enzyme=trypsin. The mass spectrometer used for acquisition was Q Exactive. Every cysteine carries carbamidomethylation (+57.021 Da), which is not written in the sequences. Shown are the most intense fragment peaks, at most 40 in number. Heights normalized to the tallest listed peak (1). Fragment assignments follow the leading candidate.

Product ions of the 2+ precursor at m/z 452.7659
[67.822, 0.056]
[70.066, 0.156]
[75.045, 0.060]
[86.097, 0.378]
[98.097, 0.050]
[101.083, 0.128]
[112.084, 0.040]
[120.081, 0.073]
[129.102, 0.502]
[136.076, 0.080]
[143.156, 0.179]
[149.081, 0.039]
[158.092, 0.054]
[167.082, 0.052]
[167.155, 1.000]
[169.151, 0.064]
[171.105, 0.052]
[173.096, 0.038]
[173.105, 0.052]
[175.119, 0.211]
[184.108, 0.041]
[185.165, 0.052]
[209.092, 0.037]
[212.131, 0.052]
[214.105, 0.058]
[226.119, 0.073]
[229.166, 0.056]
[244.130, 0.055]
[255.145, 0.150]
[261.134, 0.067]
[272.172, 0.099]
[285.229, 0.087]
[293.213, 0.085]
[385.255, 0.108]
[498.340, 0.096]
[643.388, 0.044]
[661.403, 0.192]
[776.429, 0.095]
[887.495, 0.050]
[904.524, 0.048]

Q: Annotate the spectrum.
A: 175.119: y1; 272.172: y2; 385.255: y3; 498.340: y4; 661.403: y5; 776.429: y6; 244.130: b2; 158.092: y1-17; 255.145: y2-17; 226.119: b2-18; 904.524: p; 70.066: imm P; 86.097: imm L/I; 136.076: imm Y

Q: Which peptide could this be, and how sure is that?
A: KDYILPR
Confidence in the match: 99%

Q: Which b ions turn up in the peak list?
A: b2.

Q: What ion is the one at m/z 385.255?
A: That's y3 at m/z 385.255, in other words the last 3 residues (LPR), charge 1+.

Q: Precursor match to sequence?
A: Since the calculated m/z is 452.7662, the error works out to -0.6 ppm.

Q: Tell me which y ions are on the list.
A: y1, y2, y3, y4, y5 and y6.